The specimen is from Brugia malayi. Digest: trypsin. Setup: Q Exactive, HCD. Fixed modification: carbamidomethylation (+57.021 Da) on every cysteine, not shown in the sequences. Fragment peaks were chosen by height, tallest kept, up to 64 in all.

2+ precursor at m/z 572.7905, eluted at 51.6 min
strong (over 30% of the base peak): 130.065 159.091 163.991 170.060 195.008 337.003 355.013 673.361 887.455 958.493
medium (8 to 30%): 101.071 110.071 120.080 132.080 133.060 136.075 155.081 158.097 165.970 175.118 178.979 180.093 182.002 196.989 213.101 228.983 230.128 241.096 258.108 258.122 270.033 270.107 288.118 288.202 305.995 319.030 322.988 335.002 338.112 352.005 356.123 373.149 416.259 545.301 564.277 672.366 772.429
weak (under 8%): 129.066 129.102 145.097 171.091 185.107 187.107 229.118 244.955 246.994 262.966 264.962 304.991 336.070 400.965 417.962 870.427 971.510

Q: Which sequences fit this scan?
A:
1) WADVQEQIR [almost certain]

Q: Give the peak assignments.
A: imm. Q = 101.071 | imm. W = 159.091 | y1 = 175.118 | a2 = 230.128 | b2 = 258.122 | y2 = 288.202 | b3 = 373.149 | y3 = 416.259 | y4 = 545.301 | prec-NH3²⁺ = 564.277 | y5 = 673.361 | y6 = 772.429 | y7-NH3 = 870.427 | y7 = 887.455 | y8 = 958.493

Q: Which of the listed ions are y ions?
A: y1, y2, y3, y4, y5, y6, y7 and y8.

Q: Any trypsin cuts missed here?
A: No site was missed.